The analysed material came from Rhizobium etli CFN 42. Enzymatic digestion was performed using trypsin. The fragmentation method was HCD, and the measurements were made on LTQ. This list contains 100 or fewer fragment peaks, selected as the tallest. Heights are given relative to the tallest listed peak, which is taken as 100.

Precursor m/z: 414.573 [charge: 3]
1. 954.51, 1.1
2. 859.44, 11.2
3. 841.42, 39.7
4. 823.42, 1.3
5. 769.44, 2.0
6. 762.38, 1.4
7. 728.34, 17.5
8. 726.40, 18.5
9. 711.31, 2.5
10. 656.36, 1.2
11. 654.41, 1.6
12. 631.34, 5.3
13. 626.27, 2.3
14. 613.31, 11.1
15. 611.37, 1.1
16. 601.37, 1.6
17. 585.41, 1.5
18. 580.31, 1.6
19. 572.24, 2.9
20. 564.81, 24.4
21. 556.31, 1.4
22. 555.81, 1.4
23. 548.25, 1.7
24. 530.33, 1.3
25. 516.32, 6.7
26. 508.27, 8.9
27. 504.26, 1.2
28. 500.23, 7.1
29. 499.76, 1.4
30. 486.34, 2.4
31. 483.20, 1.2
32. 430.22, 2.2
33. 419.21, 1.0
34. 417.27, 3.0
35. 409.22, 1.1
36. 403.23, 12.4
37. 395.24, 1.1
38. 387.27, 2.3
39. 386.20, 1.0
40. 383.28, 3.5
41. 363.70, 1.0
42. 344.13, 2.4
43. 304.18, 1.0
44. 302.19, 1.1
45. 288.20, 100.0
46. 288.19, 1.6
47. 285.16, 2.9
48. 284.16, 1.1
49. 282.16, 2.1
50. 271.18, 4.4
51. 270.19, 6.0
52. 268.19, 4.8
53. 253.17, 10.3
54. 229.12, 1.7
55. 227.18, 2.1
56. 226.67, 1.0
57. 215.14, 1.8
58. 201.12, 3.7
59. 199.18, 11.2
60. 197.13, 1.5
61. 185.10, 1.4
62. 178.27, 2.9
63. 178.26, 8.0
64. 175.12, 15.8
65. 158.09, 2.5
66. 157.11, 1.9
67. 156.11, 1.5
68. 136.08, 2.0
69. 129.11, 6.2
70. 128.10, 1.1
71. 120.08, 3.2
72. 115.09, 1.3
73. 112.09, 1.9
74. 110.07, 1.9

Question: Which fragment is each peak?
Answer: 175.12 = y1 +R, 288.20 = y2 +I, 403.23 = y3 +D, 516.32 = y4 +I, 631.34 = y5 +D, 762.38 = y6 +M, 859.44 = y7 +P, 430.22 = y7 2+, 508.27 = y8 2+ +R, 564.81 = y9 2+ +I, 227.18 = b2 +II, 383.28 = b3 +R, 611.37 = b5 +PM, 726.40 = b6 +D, 363.70 = b6 2+, 954.51 = b8 +ID, 157.11 = y1-H2O, 158.09 = y1-NH3, 270.19 = y2-H2O, 271.18 = y2-NH3, 386.20 = y3-NH3, 841.42 = y7-H2O, 499.76 = y8-NH3 2+, 555.81 = y9-H2O 2+, 199.18 = a2, 201.12 = internal-DI-CO, 229.12 = internal-DI, 344.13 = internal-PMD, 500.23 = internal-RPMD, 572.24 = internal-PMDID, 112.09 = immonium R-NH3, 556.31 = y9-H2O 2+ iso1

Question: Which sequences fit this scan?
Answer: {"IIRPMDIDIR": "99%"}

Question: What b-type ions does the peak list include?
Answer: b2, b3, b5, b6 and b8.

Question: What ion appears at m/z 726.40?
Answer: m/z 726.40: b6, the first 6 residues (IIRPMD), charge 1+.

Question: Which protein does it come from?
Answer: 2-oxo-hepta-3-ene-1,7-dioate hydratase protein (RHE_CH02299, Q2K7V7), residues 170 to 179.